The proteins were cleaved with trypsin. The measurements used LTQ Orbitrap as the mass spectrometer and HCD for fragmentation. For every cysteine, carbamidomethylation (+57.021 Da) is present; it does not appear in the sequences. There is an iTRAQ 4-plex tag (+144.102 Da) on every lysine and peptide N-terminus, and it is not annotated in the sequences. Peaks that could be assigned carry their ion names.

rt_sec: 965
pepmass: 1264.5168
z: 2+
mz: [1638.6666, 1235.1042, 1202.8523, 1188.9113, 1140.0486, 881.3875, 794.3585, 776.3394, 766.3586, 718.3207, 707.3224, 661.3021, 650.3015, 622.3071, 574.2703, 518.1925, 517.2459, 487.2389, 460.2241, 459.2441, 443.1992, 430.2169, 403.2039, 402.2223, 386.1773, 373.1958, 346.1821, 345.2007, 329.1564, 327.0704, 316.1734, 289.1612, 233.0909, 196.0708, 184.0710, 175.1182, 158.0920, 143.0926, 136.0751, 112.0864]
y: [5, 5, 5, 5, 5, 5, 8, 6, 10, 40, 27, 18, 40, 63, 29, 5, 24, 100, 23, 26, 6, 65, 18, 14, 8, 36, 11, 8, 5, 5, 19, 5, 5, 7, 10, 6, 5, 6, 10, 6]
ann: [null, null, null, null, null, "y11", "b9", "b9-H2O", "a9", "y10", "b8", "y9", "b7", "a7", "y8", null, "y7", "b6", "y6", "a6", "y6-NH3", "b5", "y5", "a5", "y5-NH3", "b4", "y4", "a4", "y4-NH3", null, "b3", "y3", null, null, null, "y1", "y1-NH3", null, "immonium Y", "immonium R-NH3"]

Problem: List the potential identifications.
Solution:
  GGGGGGYGSGGSSYGSGGGSYGSGGGGGGGR: probable

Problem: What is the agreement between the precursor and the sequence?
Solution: -10.9 ppm, based on a calculated m/z of 1264.5306.